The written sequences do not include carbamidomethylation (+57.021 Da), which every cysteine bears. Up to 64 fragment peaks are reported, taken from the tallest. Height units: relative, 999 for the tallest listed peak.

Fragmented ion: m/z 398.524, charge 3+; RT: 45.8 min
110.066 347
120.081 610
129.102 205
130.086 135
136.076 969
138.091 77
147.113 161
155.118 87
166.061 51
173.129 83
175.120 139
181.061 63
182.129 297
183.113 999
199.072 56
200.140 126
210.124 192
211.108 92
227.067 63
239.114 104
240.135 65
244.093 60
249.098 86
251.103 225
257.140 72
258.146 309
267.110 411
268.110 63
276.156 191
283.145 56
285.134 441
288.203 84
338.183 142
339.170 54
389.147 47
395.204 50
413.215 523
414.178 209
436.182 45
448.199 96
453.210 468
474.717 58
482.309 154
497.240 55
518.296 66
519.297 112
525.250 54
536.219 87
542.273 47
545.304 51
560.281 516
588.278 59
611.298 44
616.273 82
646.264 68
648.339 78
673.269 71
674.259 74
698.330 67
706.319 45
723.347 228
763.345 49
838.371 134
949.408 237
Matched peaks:
147.11 y1 +K
276.16 y2 +E
413.22 y3 +H
560.28 y4 +F
723.35 y5 +Y
838.37 y6 +D
129.10 y1-H2O
130.09 y1-NH3
258.15 y2-H2O
395.20 y3-H2O
542.27 y4-H2O
706.32 y5-NH3
949.41 y7-NH3
474.72 y7-H2O++
210.12 b2-H2O
211.11 b2-NH3
338.18 b3-H2O
339.17 b3-NH3
453.21 b4-H2O
616.27 b5-H2O
763.35 b6-H2O
200.14 a2
239.11 internal-HE-CO
244.09 internal-QD
249.10 internal-HE-H2O
257.14 internal-FH-CO
267.11 internal-HE
285.13 internal-FH
414.18 internal-FHE
448.20 internal-YFH
120.08 Imm-F
136.08 Imm-Y
Ranked matches:
1. QVQDYFHEK (0.99)
Theoretical neutral mass: 1192.5513 Da; Intensity explained: 65%; Cleavages seen: 6 of 8; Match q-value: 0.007; Neutral mass: 1192.550 Da; Order not shown by the fragments: Q1-Q3

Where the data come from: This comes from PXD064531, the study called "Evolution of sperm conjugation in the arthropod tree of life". Sample conditions: organism: Cuerna striata; material: spermatostyles (pooled from several males); extract: SDS-PAGE gel slice, in-gel tryptic digest; fraction: gel slice 4. Cleaved with trypsin. Acquisition was done on Orbitrap Fusion Lumos.